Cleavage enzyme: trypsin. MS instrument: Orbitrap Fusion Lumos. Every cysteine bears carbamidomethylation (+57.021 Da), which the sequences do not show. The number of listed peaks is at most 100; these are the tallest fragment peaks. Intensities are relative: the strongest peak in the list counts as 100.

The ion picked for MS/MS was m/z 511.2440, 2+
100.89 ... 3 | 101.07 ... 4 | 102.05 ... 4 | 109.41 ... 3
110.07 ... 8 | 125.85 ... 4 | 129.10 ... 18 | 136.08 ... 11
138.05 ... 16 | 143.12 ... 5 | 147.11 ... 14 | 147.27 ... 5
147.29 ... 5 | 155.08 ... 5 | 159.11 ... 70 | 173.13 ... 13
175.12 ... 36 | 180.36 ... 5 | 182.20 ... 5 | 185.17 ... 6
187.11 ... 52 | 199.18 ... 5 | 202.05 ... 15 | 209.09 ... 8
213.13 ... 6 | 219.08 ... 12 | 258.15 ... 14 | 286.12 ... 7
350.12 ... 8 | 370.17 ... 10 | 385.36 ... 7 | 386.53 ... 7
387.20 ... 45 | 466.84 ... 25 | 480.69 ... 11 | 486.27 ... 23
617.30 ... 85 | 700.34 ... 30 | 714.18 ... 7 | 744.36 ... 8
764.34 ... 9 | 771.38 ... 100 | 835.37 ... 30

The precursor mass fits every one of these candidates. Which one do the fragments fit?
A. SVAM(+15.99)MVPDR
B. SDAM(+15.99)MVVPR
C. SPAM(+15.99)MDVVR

Option A, SVAM(+15.99)MVPDR. Matched b and y fragment ions: 7 for A, 1 for B and 1 for C.

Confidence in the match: very high
What each peak is:
mz,ion
175.12,y1
387.20,y3
486.27,y4
617.30,y5
764.34,y6
187.11,b2
258.15,b3
370.17,y3-NH3
700.34,y6-CH4SO
771.38,y7-CH4SO
159.11,a2
219.08,AM(+15.99) internal
350.12,AM(+15.99)M internal